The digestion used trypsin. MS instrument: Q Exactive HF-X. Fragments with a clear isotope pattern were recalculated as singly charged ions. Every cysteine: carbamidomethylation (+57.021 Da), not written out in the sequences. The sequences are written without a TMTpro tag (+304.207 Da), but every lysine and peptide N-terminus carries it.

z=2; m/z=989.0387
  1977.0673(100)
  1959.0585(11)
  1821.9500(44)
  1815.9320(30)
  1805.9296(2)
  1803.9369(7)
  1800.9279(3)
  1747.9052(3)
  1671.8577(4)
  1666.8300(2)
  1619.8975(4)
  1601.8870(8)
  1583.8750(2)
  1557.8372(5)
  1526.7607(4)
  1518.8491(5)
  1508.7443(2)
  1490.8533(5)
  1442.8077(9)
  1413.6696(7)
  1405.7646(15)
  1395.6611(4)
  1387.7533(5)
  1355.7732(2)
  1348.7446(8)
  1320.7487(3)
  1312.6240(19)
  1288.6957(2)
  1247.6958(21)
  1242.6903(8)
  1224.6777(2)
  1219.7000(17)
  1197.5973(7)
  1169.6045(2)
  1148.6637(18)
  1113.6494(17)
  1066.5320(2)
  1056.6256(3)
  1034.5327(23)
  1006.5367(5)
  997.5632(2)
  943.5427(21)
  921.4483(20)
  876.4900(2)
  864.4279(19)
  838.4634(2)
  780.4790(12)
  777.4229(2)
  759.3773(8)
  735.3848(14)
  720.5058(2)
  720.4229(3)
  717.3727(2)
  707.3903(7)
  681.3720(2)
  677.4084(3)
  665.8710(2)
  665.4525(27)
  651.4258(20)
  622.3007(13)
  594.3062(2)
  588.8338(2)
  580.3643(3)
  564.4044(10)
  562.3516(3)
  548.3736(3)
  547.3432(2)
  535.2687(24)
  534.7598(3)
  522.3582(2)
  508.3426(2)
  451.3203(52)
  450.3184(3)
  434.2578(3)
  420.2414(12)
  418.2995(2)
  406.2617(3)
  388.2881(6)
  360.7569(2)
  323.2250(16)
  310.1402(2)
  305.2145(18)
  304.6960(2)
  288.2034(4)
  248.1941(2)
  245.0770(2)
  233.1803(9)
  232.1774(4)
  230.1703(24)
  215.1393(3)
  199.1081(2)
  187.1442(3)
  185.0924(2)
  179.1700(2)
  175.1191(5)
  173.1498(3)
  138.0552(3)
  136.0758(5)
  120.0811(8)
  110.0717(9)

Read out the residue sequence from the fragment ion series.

Precursor neutral mass is 1976.063 Da (m/z 989.0387, charge state 2+).

y series, C-terminal end first, starting from the mass of water plus a proton (19.018):
y1 451.3203: +432.3025 = K(+304.21)
y2 564.4044: +113.0841 = L/I
y3 665.4525: +101.0481 = T
y4 780.4790: +115.0265 = D
y5 943.5427: +163.0637 = Y
y6 1056.6256: +113.0829 = L/I
y7 1113.6494: +57.0238 = G
y8 1242.6903: +129.0409 = E
y9 1355.7732: +113.0829 = L/I
y10 1442.8077: +87.0345 = S
y11 1557.8372: +115.0295 = D
Spacing between the final y ion and MH+: 419.23 = D with the terminal +304.21

b ladder from the N-terminus, baseline proton = 1.007:
b1 420.2414: +419.2341 = D with the terminal +304.21
b2 535.2687: +115.0273 = D
b3 622.3007: +87.0320 = S
b4 735.3848: +113.0841 = L/I
b5 864.4279: +129.0431 = E
b6 921.4483: +57.0204 = G
b7 1034.5327: +113.0844 = L/I
b8 1197.5973: +163.0646 = Y
b9 1312.6240: +115.0267 = D
b10 1413.6696: +101.0456 = T
b11 1526.7607: +113.0911 = L/I
Last b ion to whole peptide (MH+, less water): 432.30 = K(+304.21)

matched_peptide = DDSIEGIYDTLK; calculated_mass = 1976.060 Da. The mass differences alone cannot distinguish L from I.

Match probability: 0.99
Assigned peaks: immonium Y = 136.0758, tag ion = 305.2145, b1 = 420.2414, y1 = 451.3203, b2 = 535.2687, y2 = 564.4044, a3 = 594.3062, b3 = 622.3007, y3 = 665.4525, a4 = 707.3903, b4-H2O = 717.3727, b4 = 735.3848, y4 = 780.4790, b5 = 864.4279, b6 = 921.4483, y5 = 943.5427, a7 = 1006.5367, b7 = 1034.5327, y6 = 1056.6256, y7 = 1113.6494, a8 = 1169.6045, b8 = 1197.5973, y8-H2O = 1224.6777, y8 = 1242.6903, b9 = 1312.6240, y9 = 1355.7732, b10-H2O = 1395.6611, b10 = 1413.6696, y10 = 1442.8077, b11-H2O = 1508.7443, b11 = 1526.7607, y11 = 1557.8372, parent = 1977.0673